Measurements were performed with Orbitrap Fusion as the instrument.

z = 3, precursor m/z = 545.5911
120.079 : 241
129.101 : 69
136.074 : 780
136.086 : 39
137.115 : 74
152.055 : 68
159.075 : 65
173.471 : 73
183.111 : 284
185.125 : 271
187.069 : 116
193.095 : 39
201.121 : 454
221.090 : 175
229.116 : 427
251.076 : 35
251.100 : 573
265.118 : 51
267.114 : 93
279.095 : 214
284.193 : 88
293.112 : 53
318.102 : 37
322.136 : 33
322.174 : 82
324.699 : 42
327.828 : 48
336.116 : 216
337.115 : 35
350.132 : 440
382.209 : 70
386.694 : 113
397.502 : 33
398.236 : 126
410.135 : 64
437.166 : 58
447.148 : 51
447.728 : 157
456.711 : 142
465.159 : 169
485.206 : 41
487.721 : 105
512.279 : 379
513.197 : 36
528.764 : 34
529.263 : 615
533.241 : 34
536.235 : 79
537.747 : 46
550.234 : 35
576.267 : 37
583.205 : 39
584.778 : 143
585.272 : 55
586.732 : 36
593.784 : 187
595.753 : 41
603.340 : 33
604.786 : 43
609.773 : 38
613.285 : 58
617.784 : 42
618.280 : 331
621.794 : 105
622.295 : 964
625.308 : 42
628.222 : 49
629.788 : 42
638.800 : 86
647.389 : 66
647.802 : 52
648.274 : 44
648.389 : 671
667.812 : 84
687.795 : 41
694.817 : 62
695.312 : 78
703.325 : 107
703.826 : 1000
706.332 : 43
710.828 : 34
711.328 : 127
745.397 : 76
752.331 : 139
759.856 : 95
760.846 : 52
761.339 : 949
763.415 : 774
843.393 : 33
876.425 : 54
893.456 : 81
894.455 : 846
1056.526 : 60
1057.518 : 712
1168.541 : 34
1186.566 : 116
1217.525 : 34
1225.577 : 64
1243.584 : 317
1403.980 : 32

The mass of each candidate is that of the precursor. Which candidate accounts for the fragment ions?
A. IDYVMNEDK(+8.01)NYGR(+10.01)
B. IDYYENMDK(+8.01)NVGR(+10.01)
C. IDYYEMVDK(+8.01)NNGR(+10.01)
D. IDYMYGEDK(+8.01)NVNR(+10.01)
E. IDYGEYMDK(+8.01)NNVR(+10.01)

Candidate E, IDYGEYMDK(+8.01)NNVR(+10.01).

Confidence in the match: 99%
Interpreted peaks: 185.125: y1 +R(+10.01), 284.193: y2 +V, 398.236: y3 +N, 512.279: y4 +N, 648.389: y5 +K(+8.01), 324.699: y5++, 763.415: y6 +D, 382.209: y6++, 894.455: y7 +M, 447.728: y7++, 1057.518: y8 +Y, 529.263: y8++, 1186.566: y9 +E, 593.784: y9++, 1243.584: y10 +G, 622.295: y10++, 703.826: y11++ +Y, 761.339: y12++ +D, 229.116: b2 +ID, 745.397: y6-H2O, 1168.541: y9-H2O, 584.778: y9-H2O++, 585.272: y9-NH3++, 1225.577: y10-H2O, 613.285: y10-H2O++, 694.817: y11-H2O++, 695.312: y11-NH3++, 752.331: y12-H2O++, 201.121: a2, 159.075: internal-GE-CO, 187.069: internal-GE, 193.095: internal-YG-CO, 221.090: internal-YG, 251.100: internal-DY-CO, 265.118: internal-EY-CO, 279.095: internal-DY, 293.112: internal-EY, 336.116: internal-DYG, 350.132: internal-YGE, 410.135: internal-YMD, 465.159: internal-DYGE, 513.197: internal-YGEY, 136.074: imm Y, 337.115: internal-DYG isotope